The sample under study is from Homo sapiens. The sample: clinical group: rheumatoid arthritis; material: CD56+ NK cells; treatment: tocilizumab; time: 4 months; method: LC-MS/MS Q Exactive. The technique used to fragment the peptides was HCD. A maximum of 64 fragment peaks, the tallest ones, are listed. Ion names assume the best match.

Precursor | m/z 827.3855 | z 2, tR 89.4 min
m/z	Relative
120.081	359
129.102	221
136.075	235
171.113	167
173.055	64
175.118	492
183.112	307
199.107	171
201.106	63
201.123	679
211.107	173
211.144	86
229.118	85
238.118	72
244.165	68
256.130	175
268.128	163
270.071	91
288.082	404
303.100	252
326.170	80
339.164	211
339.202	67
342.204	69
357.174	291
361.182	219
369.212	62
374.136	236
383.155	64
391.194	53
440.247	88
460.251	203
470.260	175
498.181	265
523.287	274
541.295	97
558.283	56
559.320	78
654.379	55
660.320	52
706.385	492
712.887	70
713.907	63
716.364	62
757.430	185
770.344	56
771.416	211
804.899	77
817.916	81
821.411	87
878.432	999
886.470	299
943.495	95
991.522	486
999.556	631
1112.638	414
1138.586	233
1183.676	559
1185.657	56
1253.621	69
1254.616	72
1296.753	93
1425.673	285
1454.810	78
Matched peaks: y1+ +R (175.118); y3+ +GE (361.182); y4+ +V (460.251); y5+ +V (559.320); y6+ +F (706.385); y7+ +D (821.411); y8+ +G (878.432); y9+ +L (991.522); y10+ +F (1138.586); y11+ +D (1253.621); y13+ +GD (1425.673); b2+ +EV (229.118); b2-H2O+ (211.107); b3-H2O+ (268.128); b4-H2O+ (383.155); b5-H2O+ (498.181); a2+ (201.123); int LG (171.113); int GD (173.055); int GDD (288.082); Imm-F (120.081); y11+ iso1 (1254.616)
Best candidate: EVGDDFLGDFVVGER (prob. 90%)
Mods: none; Formula: C73H108N18O26; Calculated mass: 1652.7682 Da; Error: -7.1 ppm; Share of listed intensity explained: 48%; Source protein: CAP-Gly domain-containing linker protein 2 (CLIP2, Q9UDT6); Neutral mass: 1652.756 Da; Residues the ladder does not order: E1-V2, G3-D4, G13-E14